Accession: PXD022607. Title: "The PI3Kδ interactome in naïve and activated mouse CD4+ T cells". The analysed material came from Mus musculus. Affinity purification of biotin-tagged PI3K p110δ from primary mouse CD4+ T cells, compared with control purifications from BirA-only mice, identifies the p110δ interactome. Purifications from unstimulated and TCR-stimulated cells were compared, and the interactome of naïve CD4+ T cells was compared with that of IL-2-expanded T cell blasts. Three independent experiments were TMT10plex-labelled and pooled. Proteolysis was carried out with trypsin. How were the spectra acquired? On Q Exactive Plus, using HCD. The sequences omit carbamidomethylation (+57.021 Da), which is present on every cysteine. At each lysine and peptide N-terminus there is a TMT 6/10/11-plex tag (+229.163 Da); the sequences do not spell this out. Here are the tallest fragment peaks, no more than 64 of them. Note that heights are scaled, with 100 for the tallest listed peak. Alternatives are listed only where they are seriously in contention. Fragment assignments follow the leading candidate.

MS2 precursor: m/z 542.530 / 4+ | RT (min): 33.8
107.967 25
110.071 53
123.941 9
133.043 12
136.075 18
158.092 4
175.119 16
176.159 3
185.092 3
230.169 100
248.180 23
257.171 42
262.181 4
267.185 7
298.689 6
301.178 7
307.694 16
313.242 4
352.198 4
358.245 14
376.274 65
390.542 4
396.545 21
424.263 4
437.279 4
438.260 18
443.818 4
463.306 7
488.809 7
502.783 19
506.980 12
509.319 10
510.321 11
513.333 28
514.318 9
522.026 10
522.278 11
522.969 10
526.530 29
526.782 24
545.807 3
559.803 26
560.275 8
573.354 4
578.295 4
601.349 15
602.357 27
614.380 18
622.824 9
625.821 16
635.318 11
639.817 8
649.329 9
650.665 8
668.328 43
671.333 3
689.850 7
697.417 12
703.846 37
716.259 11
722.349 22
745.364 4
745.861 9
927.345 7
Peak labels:
376.274,y(1)+
513.333,y(2)+
257.171,y(2)++
614.380,y(3)+
307.694,y(3)++
358.245,b(3)++
438.260,b(4)++
502.783,b(5)++
559.803,b(6)++
639.817,b(7)++
668.328,b(8)++
703.846,b(9)++
298.689,y(3)-H2O++
697.417,y(4)-CH4SO+
526.530,precursor-CH4SO++++
110.071,immonium H
133.043,immonium C(cam)
230.169,cleaved tag
526.782,precursor-CH4SO++++ iso1
Sequences that fit:
* KGACENCGAM(ox)THK | 99%
Mods: oxidation on M10
Explained intensity: 57%
Cleavages seen: 10 of 12
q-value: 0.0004
Species: Mus musculus
Neutral mass: 2166.091 Da